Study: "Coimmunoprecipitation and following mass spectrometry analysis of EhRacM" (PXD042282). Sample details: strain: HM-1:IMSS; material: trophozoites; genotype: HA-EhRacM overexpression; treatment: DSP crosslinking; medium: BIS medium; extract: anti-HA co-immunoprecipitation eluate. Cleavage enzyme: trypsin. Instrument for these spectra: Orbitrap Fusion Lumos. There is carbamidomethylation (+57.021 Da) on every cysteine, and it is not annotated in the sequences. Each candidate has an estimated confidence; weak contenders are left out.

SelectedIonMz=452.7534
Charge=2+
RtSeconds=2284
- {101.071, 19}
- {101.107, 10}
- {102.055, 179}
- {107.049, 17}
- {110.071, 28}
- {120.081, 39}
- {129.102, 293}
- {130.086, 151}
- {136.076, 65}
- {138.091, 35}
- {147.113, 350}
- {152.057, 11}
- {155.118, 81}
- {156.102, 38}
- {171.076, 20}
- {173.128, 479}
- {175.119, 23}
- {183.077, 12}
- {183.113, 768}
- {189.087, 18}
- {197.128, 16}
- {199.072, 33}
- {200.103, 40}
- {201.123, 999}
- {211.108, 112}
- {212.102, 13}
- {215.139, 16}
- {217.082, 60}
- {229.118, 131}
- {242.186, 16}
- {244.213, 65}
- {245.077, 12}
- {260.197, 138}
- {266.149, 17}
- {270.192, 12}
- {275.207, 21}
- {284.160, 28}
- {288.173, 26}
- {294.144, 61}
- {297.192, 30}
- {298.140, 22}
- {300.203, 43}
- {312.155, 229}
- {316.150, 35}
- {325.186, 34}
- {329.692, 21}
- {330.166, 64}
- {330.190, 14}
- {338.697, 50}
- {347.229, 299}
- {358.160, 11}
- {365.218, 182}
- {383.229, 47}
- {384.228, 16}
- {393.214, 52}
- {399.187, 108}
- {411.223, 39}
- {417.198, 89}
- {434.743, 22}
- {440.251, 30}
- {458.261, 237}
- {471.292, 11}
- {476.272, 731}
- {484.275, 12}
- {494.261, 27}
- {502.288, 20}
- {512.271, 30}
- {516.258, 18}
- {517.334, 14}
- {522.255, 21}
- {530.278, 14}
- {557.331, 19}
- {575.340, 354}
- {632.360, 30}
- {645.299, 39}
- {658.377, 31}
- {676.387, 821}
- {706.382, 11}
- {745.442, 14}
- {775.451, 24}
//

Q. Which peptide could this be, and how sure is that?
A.
  EVTVESIK: 0.99

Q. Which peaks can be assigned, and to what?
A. 101.107 (imm(K)), 102.055 (a1+), 129.102 (y1-H2O+), 130.086 (y1-NH3+), 147.113 (y1+), 189.087 (internal-ES-CO), 199.072 (internal-ES-H2O), 201.123 (a2+), 211.108 (b2-H2O+), 217.082 (internal-ES), 229.118 (b2+), 242.186 (y2-H2O+), 260.197 (y2+), 288.173 (y5++), 298.140 (internal-VES-H2O), 312.155 (b3-H2O+), 316.150 (internal-VES), 329.692 (y6-H2O++), 330.166 (b3+), 338.697 (y6++), 347.229 (y3+), 411.223 (b4-H2O+), 417.198 (internal-TVES), 458.261 (y4-H2O+), 476.272 (y4+), 557.331 (y5-H2O+), 575.340 (y5+), 658.377 (y6-H2O+), 676.387 (y6+), 775.451 (y7+)

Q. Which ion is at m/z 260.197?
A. m/z 260.197: y2+, the last 2 residues (IK), charge 1+.